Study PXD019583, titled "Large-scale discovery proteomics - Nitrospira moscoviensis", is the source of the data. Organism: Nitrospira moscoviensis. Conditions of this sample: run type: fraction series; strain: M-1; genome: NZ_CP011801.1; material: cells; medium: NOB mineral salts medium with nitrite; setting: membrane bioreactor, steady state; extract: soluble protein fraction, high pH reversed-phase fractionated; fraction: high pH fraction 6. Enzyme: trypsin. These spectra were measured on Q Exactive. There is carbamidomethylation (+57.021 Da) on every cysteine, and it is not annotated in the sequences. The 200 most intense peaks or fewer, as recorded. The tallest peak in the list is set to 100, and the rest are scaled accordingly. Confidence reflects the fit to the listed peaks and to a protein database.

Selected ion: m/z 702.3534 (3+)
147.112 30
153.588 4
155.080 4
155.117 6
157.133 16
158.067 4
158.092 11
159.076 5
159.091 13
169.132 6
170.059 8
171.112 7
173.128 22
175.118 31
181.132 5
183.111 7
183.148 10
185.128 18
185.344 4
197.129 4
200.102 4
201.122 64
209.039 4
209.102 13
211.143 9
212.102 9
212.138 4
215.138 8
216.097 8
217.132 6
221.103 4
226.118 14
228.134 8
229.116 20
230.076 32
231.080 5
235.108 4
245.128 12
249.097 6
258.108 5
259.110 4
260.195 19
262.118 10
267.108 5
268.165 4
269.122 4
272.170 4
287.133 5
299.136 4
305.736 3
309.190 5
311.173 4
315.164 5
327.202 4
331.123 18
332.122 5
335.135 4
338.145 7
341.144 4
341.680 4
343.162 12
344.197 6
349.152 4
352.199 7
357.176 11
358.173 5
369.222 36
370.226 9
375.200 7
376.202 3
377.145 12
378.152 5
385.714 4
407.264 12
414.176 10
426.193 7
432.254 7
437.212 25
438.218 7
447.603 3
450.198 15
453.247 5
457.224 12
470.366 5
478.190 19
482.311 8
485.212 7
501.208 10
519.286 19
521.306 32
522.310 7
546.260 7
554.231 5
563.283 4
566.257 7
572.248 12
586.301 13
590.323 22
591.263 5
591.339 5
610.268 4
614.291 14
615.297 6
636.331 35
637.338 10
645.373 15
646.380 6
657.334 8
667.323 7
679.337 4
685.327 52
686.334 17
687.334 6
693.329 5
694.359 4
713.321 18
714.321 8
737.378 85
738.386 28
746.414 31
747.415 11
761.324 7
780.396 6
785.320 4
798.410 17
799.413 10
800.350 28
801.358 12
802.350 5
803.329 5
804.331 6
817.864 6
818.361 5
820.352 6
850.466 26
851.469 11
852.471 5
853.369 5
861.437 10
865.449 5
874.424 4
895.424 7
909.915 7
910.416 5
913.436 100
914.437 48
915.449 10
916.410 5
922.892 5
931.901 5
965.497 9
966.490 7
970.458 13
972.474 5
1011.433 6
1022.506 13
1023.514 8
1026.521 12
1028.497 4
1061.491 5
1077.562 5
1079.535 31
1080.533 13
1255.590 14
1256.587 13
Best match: LSFEHALDIGGDLTDNFIK [99%]
Mods: none | Elemental formula: C95H145N23O31 | Theoretical neutral mass: 2104.0477 Da | Mass error: -4.4 ppm | Backbone bonds with an ion: 15 of 18 | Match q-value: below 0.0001 | Protein match: ATP synthase gamma chain (atpG, A0A0K2G6Y5) | Protein positions: 144-162 | Order not shown by the fragments: L1-S2, F3-H5
Marked peaks: y1 at 147.112; y2 at 260.195; y3 at 407.264; y4 at 521.306; y5 at 636.331; y6 at 737.378; y7 at 850.466; y8 at 965.497; y9 at 1022.506; y10 at 1079.535; b2 at 201.122; b5 at 614.291; b6 at 685.327; b7 at 798.410; b8 at 913.436; b8^2 at 457.224; b9 at 1026.521; b12 at 1255.590; b2-H2O at 183.111; b6-H2O at 667.323; b7-H2O at 780.396; b8-H2O at 895.424; a2 at 173.128; a6 at 657.334; AL-CO internal at 157.133; IG internal at 171.112; AL internal at 185.128; LT-H2O internal at 197.129; HA internal at 209.102; LT internal at 215.138; IGG internal at 228.134; LD internal at 229.116; DN internal at 230.076; SF internal at 235.108; EH-H2O internal at 249.097; NF internal at 262.118; EH internal at 267.108; TDN internal at 331.123; EHA internal at 338.145; DIGG internal at 343.162; NFI internal at 375.200; DNF internal at 377.145; FEH internal at 414.176; HALD internal at 437.212; TDNF internal at 478.190; FEHA internal at 485.212; SFEH internal at 501.208; DN internal M+1 at 231.080; NFI internal M+1 at 376.202; HALD internal M+1 at 438.218; y4 M+1 at 522.310; b5 M+1 at 615.297; y5 M+1 at 637.338; b6 M+1 at 686.334; b6 M+2 at 687.334; y6 M+1 at 738.386; b7 M+1 at 799.413; y7 M+1 at 851.469; y7 M+2 at 852.471; b8 M+1 at 914.437; y9 M+1 at 1023.514; y10 M+1 at 1080.533; b12 M+1 at 1256.587